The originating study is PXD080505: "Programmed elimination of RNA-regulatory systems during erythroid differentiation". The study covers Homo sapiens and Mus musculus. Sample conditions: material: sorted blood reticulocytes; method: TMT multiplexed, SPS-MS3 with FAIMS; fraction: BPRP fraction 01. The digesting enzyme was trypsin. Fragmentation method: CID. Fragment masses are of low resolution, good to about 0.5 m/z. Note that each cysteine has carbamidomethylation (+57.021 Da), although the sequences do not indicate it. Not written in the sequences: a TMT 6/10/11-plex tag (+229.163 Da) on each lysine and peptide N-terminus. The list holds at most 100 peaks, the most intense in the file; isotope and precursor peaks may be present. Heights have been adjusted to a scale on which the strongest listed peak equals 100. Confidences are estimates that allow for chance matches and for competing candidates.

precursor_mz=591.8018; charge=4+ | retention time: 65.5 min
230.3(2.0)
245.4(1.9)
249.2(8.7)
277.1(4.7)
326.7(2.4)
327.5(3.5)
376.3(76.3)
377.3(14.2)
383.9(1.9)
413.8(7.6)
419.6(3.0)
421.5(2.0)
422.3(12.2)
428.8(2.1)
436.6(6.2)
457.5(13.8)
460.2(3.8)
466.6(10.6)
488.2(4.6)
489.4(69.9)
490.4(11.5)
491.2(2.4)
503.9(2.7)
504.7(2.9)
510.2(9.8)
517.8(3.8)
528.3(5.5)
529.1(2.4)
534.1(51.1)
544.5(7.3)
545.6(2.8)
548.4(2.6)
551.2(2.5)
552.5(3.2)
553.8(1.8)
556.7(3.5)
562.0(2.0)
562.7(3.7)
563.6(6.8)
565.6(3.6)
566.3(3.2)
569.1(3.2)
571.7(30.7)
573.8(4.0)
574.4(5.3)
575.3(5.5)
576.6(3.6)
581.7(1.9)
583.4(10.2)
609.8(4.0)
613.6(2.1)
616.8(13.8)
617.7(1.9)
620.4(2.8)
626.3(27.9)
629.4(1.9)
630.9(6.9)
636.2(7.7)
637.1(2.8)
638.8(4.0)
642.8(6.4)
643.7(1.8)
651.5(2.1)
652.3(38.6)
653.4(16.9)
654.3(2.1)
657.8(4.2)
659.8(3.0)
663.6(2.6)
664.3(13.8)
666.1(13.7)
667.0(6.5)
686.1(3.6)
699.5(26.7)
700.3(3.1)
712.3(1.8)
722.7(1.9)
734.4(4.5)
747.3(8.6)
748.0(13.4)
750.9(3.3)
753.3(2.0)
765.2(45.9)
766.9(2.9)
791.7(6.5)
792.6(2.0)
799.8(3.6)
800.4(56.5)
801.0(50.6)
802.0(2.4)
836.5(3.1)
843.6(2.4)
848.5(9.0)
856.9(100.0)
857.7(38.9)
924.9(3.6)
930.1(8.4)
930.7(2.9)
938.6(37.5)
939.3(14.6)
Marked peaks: no assignments
First choice: no peptide assigned